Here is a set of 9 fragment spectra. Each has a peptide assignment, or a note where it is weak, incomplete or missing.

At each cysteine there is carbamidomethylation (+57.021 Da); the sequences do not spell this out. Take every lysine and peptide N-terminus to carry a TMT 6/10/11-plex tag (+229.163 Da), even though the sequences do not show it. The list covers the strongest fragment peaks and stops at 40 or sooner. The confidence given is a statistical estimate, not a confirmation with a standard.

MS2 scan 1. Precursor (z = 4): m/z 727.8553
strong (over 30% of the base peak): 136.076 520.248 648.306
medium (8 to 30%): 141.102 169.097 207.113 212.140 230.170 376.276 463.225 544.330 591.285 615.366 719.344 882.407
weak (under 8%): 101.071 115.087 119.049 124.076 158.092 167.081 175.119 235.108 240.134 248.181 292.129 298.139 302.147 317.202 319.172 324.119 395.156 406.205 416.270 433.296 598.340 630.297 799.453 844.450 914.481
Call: unidentified

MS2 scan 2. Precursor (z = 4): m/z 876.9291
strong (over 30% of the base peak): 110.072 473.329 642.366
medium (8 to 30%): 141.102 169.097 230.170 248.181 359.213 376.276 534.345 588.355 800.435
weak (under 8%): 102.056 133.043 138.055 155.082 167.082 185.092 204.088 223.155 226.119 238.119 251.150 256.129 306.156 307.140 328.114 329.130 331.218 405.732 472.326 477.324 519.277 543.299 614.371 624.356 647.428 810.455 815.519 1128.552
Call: none found

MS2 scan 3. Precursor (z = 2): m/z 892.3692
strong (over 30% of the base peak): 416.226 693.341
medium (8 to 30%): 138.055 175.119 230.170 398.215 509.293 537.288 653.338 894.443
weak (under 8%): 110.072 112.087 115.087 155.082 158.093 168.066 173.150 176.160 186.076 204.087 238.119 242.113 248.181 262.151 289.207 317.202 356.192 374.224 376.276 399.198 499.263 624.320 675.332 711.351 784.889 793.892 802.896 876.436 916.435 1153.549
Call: unidentified

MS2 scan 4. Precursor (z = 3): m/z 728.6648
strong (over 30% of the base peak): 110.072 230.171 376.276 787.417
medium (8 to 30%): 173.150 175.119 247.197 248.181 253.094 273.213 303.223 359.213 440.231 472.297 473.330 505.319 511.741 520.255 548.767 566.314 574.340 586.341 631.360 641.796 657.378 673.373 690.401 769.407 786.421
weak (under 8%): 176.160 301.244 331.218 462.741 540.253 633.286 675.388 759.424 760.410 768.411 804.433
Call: ELNSNHDGADETS[+79.9663]EK (90%) or ELNSNHDGADET[+79.9663]SEK (5%)
Matched peaks for the leading candidate: 110.072 is imm(H), 230.171 is whole tag, 253.094 is int(HD), 331.218 is a1, 359.213 is b1, 376.276 is y1, 462.741 is b6++, 472.297 is b2, 505.319 is y2, 511.741 is b7-NH3++, 520.255 is b7++, 540.253 is b8-NH3++, 548.767 is b8++, 574.340 is y3-H3PO4, 586.341 is b3, 633.286 is b10-NH3++, 641.796 is b10++, 673.373 is b4, 675.388 is y4-H3PO4, 759.424 is a5, 769.407 is b5-H2O, 787.417 is b5, 804.433 is y5-H3PO4

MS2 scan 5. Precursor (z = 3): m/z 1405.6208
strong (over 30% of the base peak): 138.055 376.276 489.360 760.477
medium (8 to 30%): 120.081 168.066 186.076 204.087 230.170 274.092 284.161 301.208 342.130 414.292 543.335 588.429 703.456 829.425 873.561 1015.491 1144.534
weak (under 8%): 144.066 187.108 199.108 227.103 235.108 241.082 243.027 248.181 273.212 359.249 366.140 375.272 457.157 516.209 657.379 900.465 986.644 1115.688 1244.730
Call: no reliable match

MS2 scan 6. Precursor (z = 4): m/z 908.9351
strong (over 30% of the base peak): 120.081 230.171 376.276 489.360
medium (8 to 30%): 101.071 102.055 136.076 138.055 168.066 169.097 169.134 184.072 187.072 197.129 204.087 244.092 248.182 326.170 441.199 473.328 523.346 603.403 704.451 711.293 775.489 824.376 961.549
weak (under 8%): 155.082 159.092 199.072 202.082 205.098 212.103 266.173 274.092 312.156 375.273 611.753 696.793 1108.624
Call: not identified

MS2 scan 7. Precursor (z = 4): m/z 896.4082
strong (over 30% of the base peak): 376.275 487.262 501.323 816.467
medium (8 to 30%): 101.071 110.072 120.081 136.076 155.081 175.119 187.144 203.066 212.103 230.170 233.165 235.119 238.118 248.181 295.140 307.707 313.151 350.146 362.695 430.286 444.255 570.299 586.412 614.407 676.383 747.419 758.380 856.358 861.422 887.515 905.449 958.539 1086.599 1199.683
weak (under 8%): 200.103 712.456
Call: no reliable match

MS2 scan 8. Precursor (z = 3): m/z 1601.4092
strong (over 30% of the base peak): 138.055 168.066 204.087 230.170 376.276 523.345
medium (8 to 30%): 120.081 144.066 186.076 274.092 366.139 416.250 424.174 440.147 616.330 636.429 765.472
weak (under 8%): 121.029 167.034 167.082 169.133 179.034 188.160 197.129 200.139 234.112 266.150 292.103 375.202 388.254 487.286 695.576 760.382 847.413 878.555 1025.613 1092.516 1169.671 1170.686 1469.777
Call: no confident match

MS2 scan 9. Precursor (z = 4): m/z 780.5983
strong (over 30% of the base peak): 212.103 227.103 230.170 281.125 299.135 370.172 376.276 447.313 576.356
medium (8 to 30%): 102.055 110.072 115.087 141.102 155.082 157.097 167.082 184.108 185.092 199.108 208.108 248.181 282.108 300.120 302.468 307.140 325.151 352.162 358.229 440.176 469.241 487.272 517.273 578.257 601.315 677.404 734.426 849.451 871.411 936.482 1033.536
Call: none found

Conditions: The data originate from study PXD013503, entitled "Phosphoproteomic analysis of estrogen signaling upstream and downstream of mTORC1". Source species: Homo sapiens. Instrument = Q Exactive.